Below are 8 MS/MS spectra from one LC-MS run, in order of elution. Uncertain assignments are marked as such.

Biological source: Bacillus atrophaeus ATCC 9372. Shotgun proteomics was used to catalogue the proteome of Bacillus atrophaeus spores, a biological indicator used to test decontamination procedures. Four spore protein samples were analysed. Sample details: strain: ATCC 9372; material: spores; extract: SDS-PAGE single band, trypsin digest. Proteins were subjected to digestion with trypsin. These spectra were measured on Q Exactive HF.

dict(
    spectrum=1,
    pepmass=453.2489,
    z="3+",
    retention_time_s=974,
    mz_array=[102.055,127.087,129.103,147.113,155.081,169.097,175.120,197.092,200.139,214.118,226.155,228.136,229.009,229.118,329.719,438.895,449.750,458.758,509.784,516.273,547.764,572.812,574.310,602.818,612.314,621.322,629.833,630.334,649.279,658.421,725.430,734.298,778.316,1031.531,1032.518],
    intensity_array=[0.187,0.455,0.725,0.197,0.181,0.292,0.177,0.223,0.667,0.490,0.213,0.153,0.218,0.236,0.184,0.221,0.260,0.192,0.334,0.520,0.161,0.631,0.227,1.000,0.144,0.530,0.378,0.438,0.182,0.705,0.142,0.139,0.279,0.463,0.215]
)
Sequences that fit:
1) VNIDEEPKKGTK, 0.99
Error: -0.0 ppm | Cleavages seen: 6 of 11
Peak labels: 147.113 -> y1 +K, 658.421 -> y6, 329.719 -> y6^2, 458.758 -> y8^2 +EE, 1031.531 -> y9 +D, 516.273 -> y9^2, 572.812 -> y10^2 +I, 629.833 -> y11^2 +N, 214.118 -> b2 +VN, 129.103 -> y1-H2O, 449.750 -> y8-H2O^2, 621.322 -> y11-NH3^2, 197.092 -> b2-NH3, 200.139 -> internal NI-CO, 226.155 -> internal PK, 228.136 -> internal NI, 229.118 -> internal ID, 102.055 -> E immonium, 630.334 -> y11^2 13C

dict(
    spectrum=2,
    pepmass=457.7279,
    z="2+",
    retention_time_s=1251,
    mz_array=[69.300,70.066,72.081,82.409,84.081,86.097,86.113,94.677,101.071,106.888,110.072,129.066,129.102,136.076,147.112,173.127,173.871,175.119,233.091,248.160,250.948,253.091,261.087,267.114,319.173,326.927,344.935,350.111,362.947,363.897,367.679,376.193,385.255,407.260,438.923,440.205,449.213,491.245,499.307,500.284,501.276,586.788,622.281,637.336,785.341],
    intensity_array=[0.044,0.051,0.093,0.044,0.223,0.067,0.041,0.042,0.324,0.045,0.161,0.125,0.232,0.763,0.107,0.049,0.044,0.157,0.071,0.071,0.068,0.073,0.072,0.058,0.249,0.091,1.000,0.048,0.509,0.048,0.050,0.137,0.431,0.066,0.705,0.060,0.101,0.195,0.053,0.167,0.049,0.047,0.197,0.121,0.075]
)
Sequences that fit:
1) YNHDPLR, 0.99
Error: +0.7 ppm | Cleavages seen: 5 of 6
Peak labels: 175.119 -> y1 +R, 385.255 -> y3 +PL, 500.284 -> y4 +D, 637.336 -> y5 +H, 319.173 -> y5^2, 376.193 -> y6^2 +N, 367.679 -> y6-NH3^2, 261.087 -> b2-NH3, 449.213 -> prec-NH3^2, 70.066 -> P immonium, 86.097 -> L/I immonium, 110.072 -> H immonium, 136.076 -> Y immonium

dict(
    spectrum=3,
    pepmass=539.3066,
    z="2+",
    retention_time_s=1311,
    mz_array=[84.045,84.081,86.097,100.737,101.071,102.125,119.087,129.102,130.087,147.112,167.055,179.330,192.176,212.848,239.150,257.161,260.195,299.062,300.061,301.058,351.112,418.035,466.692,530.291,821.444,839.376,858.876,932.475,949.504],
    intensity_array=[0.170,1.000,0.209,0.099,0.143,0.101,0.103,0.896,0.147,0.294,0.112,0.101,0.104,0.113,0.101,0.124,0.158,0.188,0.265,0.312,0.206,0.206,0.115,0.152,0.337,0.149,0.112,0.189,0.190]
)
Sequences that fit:
1) KQGQFQTLK, 0.99
Error: +0.7 ppm | Cleavages seen: 4 of 8
Peak labels: 147.112 -> y1 +K, 260.195 -> y2 +L, 821.444 -> y7, 949.504 -> y8 +Q, 257.161 -> b2 +KQ, 129.102 -> y1-H2O, 130.087 -> y1-NH3, 932.475 -> y8-NH3, 239.150 -> b2-H2O, 84.045 -> Q-NH3 immonium, 84.081 -> K-NH3 immonium, 86.097 -> L/I immonium, 101.071 -> Q immonium

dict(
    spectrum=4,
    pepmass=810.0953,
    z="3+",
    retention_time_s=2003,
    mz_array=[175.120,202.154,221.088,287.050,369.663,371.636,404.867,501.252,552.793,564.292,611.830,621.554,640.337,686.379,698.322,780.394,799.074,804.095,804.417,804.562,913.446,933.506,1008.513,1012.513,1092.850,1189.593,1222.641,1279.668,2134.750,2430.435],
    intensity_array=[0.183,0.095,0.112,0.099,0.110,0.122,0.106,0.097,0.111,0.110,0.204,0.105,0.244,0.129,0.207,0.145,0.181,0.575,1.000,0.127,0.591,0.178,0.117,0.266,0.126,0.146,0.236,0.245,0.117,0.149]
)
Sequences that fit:
1) QGAGLHKDTQIGPLVSKEQHER, 0.90
Error: +0.9 ppm | Cleavages seen: 7 of 21
Peak labels: 175.120 -> y1 +R, 698.322 -> y5, 913.446 -> y7 +SK, 1012.513 -> y8 +V, 1222.641 -> y10 +PL, 611.830 -> y10^2, 1279.668 -> y11 +G, 640.337 -> y11^2, 564.292 -> b6, 1189.593 -> b12-NH3, 804.095 -> prec-H2O^3, 804.417 -> prec-NH3^3

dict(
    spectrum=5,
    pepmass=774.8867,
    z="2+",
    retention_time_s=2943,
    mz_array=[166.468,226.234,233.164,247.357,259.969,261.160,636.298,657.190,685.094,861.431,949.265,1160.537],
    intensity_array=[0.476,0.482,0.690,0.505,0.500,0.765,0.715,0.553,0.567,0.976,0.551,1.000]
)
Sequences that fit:
1) FLQGNQTDAQEVAK, 0.60
Peak labels: 861.431 -> y8, 1160.537 -> y11 +GNQ, 261.160 -> b2 +FL, 636.298 -> y12-NH3^2, 233.164 -> a2

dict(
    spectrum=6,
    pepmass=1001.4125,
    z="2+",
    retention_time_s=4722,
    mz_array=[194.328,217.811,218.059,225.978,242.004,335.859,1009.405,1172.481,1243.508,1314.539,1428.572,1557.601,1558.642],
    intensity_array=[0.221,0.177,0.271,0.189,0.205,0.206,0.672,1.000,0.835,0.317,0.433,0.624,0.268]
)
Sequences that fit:
1) GC[Carbamidomethyl]NIENAAYSLC[Carbamidomethyl]NC[Carbamidomethyl]AER, 0.90
Error: -1.7 ppm | Cleavages seen: 7 of 16
Peak labels: 1009.405 -> y8, 1172.481 -> y9 +Y, 1243.508 -> y10 +A, 1314.539 -> y11 +A, 1428.572 -> y12 +N, 1557.601 -> y13 +E, 218.059 -> b2 +GC[Carbamidomethyl]

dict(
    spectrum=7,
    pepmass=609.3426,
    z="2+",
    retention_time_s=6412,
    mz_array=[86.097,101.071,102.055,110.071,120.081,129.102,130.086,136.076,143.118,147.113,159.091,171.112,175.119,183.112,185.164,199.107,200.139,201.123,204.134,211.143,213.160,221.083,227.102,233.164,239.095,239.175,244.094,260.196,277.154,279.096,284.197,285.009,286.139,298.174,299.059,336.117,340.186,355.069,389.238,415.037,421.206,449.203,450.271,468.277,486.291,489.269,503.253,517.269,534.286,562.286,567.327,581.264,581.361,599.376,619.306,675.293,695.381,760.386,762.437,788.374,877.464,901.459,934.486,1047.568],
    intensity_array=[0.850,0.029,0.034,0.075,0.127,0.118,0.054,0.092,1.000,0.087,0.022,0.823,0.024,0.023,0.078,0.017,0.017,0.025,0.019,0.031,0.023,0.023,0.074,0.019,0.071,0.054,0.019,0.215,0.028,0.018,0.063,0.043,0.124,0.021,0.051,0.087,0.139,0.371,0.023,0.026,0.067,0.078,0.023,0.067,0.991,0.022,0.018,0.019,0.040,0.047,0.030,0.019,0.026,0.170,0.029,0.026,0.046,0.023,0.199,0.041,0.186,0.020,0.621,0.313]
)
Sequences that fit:
1) AVLGDYLPELK, 0.99
Error: +0.3 ppm | Cleavages seen: 9 of 10
Peak labels: 147.113 -> y1 +K, 260.196 -> y2 +L, 389.238 -> y3 +E, 486.291 -> y4 +P, 599.376 -> y5 +L, 762.437 -> y6 +Y, 877.464 -> y7 +D, 934.486 -> y8 +G, 1047.568 -> y9 +L, 171.112 -> b2 +AV, 284.197 -> b3 +L, 619.306 -> b6 +GDY, 129.102 -> y1-H2O, 130.086 -> y1-NH3, 468.277 -> y4-H2O, 581.361 -> y5-H2O, 143.118 -> a2, 185.164 -> internal VL-CO, 199.107 -> internal PE-CO, 211.143 -> internal LP, 213.160 -> internal VL, 227.102 -> internal PE, 277.154 -> internal YL, 279.096 -> internal DY, 286.139 -> internal LGD, 336.117 -> internal GDY, 340.186 -> internal LPE, 449.203 -> internal LGDY, 86.097 -> L/I immonium, 102.055 -> E immonium, 136.076 -> Y immonium

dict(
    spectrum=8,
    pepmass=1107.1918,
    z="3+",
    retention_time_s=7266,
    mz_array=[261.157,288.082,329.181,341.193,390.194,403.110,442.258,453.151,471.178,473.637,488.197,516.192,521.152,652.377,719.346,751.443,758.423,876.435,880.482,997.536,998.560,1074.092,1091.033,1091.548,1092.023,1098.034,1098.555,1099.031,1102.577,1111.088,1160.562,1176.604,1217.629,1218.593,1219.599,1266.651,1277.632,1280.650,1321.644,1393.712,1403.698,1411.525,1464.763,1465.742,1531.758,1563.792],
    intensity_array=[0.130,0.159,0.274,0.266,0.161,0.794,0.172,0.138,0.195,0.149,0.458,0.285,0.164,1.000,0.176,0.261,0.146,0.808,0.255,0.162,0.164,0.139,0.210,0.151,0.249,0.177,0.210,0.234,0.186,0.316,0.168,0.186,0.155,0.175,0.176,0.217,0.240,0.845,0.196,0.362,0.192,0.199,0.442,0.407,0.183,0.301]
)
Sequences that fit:
1) DGDDIYC[Carbamidomethyl]EMPLTFAQVALGDEVEVPTLHGK, 0.90
Error: +3.3 ppm | Cleavages seen: 12 of 29
Peak labels: 341.193 -> y3 +HGK, 652.377 -> y6 +PTL, 751.443 -> y7 +V, 880.482 -> y8 +E, 1280.650 -> y12, 1393.712 -> y13 +L, 1464.763 -> y14 +A, 1111.088 -> y21^2, 1176.604 -> y22^2 +M, 288.082 -> b3 +DGD, 403.110 -> b4 +D, 516.192 -> b5 +I, 1102.577 -> y21-NH3^2, 488.197 -> a5